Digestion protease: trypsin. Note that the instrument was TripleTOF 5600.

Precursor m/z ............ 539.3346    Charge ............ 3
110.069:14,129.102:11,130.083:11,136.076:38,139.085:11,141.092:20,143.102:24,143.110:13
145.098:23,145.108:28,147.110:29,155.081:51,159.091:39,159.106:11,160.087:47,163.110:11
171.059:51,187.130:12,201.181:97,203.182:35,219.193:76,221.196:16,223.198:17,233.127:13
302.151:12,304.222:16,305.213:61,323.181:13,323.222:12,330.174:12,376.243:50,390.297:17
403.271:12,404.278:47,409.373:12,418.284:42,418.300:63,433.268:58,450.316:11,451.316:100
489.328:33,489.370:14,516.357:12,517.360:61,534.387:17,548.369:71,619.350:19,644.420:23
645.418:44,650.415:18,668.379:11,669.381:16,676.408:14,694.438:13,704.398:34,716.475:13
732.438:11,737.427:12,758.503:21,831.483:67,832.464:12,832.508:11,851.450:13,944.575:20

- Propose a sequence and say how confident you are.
    [+304.2054]-VIQIYFPK[+304.2054] 0.99

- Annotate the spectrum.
  451.316 = y1+; 548.369 = y2+; 404.278 = b1+; 517.360 = b2+; 645.418 = b3+; 758.503 = b4+; 489.370 = a2+; 136.076 = Y immonium; 305.213 = intact tag

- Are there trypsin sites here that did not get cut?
  No missed cleavages.